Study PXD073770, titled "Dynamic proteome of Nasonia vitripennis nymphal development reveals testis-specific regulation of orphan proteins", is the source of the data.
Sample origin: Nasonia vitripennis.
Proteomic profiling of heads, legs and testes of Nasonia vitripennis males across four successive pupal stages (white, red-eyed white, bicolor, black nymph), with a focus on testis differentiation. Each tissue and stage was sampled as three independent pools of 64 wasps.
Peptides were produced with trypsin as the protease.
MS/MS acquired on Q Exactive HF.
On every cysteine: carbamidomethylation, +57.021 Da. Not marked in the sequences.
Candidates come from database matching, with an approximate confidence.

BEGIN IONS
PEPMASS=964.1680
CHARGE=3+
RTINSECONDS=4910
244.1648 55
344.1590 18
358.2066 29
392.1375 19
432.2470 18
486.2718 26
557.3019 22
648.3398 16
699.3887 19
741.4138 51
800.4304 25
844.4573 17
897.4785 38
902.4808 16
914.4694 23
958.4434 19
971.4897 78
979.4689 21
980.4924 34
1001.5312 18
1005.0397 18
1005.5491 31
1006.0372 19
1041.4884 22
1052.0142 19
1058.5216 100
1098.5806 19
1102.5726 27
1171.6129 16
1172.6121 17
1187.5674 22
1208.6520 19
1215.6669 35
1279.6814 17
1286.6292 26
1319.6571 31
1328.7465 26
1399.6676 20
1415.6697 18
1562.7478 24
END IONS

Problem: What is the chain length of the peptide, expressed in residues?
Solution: The peptide has 26 residues.

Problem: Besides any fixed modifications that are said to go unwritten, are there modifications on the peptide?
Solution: No.

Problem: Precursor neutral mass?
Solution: Result 2889.482 Da; calc: (m/z − 1.00728) × 3.

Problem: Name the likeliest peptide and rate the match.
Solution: ALKEVAEPYTIIFEDISGNTNVQNPK
Estimated probability: 99%
Also possible: none found

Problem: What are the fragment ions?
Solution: 244.1648 -> y2 | 358.2066 -> y3 | 486.2718 -> y4 | 699.3887 -> y6 | 741.4138 -> b7 | 800.4304 -> y7 | 914.4694 -> y8 | 971.4897 -> y9 | 980.4924 -> b18-17^2+ | 1001.5312 -> b9 | 1041.4884 -> y10-17 | 1058.5216 -> y10 | 1102.5726 -> b10 | 1171.6129 -> y11 | 1172.6121 -> y11 isotope | 1215.6669 -> b11 | 1286.6292 -> y12 | 1328.7465 -> b12 | 1415.6697 -> y13 | 1562.7478 -> y14

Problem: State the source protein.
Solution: Zinc finger protein ZPR1 (100115924, A0A7M7LRH4), residues 168 to 193.

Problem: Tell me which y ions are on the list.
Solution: y2, y3, y4, y6, y7, y8, y9, y10, y11, y12, y13 and y14.

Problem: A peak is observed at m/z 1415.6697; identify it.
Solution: The identity of the m/z 1415.6697 peak is y13: the last 13 residues (EDISGNTNVQNPK), charge 1+.